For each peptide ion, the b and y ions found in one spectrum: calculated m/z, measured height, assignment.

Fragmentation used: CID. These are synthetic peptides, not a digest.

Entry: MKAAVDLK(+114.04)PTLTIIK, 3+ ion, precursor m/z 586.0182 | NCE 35
785.513[999] (y7+)
486.271[539] (b8++)
393.260[380] (y7++)
570.871[180] (y9++)
514.329[150] (y8++)
748.956[150] (y13++)
501.285[120] (b5+)
971.534[120] (b8+)
616.312[100] (b6+)
729.396[100] (b7+)
628.385[70] (y10++)
805.471[50] (b14++)
813.003[50] (y14++)
260.197[40] (y2+)
688.460[40] (y6+)
713.437[40] (y12++)
201.612[30] (b4++)
402.217[30] (b4+)
474.329[30] (y4+)
677.919[30] (y11++)
534.797[20] (b9++)
641.863[20] (b11++)
692.387[20] (b12++)
331.180[10] (b3+)
373.281[10] (y3+)
1027.651[10] (y8+)

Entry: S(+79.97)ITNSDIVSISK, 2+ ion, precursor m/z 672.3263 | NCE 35
434.261[999] (y4+)
1063.563[589] (y10+)
533.329[470] (y5+)
848.472[430] (y8+)
962.515[430] (y9+)
234.145[260] (y2+)
761.440[230] (y7+)
281.090[190] (b2+)
583.212[190] (b5+)
646.413[160] (y6+)
1110.508[160] (b10+)
382.137[150] (b3+)
532.285[150] (y10++)
910.392[150] (b8+)
347.229[80] (y3+)
496.180[70] (b4+)
811.323[60] (b7+)
997.424[50] (b9+)
698.239[40] (b6+)
1197.540[40] (b11+)
381.224[30] (y7++)
481.761[20] (y9++)
588.827[20] (y11++)
323.710[10] (y6++)

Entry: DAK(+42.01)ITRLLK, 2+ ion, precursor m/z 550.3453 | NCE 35
953.578[999] (b8+)
492.832[869] (y8++)
743.514[679] (y6+)
357.177[639] (b3+)
630.430[589] (y5+)
840.494[519] (b7+)
457.313[470] (y7++)
477.293[360] (b8++)
727.410[270] (b6+)
364.208[180] (b6++)
420.751[150] (b7++)
529.382[140] (y4+)
913.619[80] (y7+)
260.197[70] (y2+)
373.281[50] (y3+)
470.261[50] (b4+)
187.071[20] (b2+)
571.309[10] (b5+)

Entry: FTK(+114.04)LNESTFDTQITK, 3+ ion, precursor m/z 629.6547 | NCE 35
852.446[999] (y7+)
705.378[859] (y6+)
819.920[669] (y13++)
591.793[330] (b9++)
590.351[290] (y5+)
426.727[280] (y7++)
953.494[260] (y8+)
870.444[250] (y14++)
467.735[230] (b7++)
518.259[210] (b8++)
649.307[210] (b10++)
477.251[190] (y8++)
604.345[190] (b4+)
847.431[190] (b6+)
491.261[140] (b3+)
763.860[130] (b12++)
1035.510[130] (b8+)
248.160[120] (y2+)
249.123[120] (b2+)
424.219[120] (b6++)
699.830[120] (b11++)
934.463[120] (b7+)
585.288[110] (y10++)
1040.526[110] (y9+)
489.303[100] (y4+)
718.388[100] (b5+)
361.245[90] (y3+)
520.767[90] (y9++)
698.851[80] (y12++)
642.309[50] (y11++)
359.698[20] (b5++)
302.676[10] (b4++)

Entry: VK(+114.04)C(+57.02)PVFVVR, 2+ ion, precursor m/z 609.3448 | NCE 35
876.476[999] (y7+)
716.445[529] (y6+)
502.244[280] (b3+)
599.297[220] (b4+)
559.811[210] (y8++)
342.214[150] (b2+)
520.324[90] (y4+)
373.256[60] (y3+)
1043.571[50] (b8+)
274.187[40] (y2+)
698.365[40] (b5+)
845.434[40] (b6+)
944.502[40] (b7+)
438.742[20] (y7++)
619.393[20] (y5+)
175.119[10] (y1+)

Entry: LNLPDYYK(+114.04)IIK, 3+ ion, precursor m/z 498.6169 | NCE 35
633.858[999] (y9++)
577.316[739] (y8++)
471.276[420] (y6++)
690.880[320] (y10++)
228.134[280] (b2+)
615.419[150] (y4+)
341.218[140] (b3+)
373.281[100] (y3+)
553.298[100] (b5+)
716.361[90] (b6+)
260.197[80] (y2+)
389.745[70] (y5++)
778.482[50] (y5+)
147.113[40] (y1+)
528.790[40] (y7++)
617.827[40] (b9++)
308.213[30] (y4++)
561.285[30] (b8++)
674.369[30] (b10++)
879.425[30] (b7+)
1153.625[20] (y8+)
1234.647[20] (b9+)
941.545[10] (y6+)
1121.563[10] (b8+)

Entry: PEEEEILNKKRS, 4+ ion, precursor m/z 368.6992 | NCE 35
429.780[999] (y7++)
286.855[519] (y7+++)
485.188[390] (b4+)
614.230[260] (b5+)
373.238[230] (y6++)
494.301[180] (y8++)
316.696[110] (y5++)
329.870[90] (y8+++)
390.246[70] (y3+)
518.341[60] (y4+)
227.103[50] (b2+)
211.466[30] (y5+++)
249.161[30] (y6+++)
262.151[20] (y2+)
632.384[20] (y5+)
259.674[10] (y4++)

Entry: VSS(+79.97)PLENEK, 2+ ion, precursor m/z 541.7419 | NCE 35
492.208[999] (y8++)
729.378[480] (y6+)
519.241[230] (y4+)
896.376[230] (y7+)
390.198[180] (y3+)
354.106[100] (b3+)
448.692[100] (y7++)
983.408[100] (y8+)
187.108[80] (b2+)
365.193[70] (y6++)
632.325[60] (y5+)
693.286[50] (b6+)
564.243[30] (b5+)
276.155[20] (y2+)
936.371[20] (b8+)
807.328[10] (b7+)

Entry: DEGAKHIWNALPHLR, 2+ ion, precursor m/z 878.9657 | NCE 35
1006.558[999] (y8+)
522.315[896] (y4+)
1256.701[758] (y10+)
821.452[723] (y14++)
756.931[482] (y13++)
1119.642[482] (y9+)
1235.617[482] (b11+)
751.373[379] (b7+)
820.479[310] (y7+)
635.399[207] (y5+)
628.854[172] (y10++)
706.436[172] (y6+)
692.902[138] (y11++)
1582.812[138] (b14+)
937.453[103] (b8+)
1122.533[103] (b10+)
302.098[69] (b3+)
373.135[69] (b4+)
728.420[69] (y12++)
735.368[69] (b13++)
791.910[69] (b14++)
1051.496[69] (b9+)
501.230[34] (b5+)
618.312[34] (b11++)
1469.728[34] (b13+)